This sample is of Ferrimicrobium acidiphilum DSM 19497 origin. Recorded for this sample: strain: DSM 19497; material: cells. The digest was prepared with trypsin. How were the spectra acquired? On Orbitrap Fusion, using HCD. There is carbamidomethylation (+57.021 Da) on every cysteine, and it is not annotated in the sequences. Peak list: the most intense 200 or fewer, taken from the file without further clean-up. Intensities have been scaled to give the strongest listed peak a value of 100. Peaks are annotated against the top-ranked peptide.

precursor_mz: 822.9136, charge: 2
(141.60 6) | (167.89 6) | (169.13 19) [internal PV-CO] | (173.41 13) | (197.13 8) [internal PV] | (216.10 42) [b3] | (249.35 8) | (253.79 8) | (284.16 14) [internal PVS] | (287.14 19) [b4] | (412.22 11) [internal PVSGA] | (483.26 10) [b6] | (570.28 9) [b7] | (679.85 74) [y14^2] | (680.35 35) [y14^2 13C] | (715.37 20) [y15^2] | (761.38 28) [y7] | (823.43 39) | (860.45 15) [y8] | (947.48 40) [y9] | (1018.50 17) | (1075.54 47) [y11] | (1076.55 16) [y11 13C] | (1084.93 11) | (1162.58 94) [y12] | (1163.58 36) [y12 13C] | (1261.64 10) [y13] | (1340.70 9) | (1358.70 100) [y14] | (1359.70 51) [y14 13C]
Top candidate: SGAAPVSGASVGQVNESK
Match confidence: secure
Formula: C67H113N21O27; Calculated monoisotopic mass: 1643.8115 Da; Precursor error: +0.7 ppm; Explained intensity: 86%; Cleavages seen: 8 of 17; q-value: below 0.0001; Taxon: Ferrimicrobium acidiphilum; Precursor neutral mass: 1643.813 Da; Peptide ends: one end was not made by the enzyme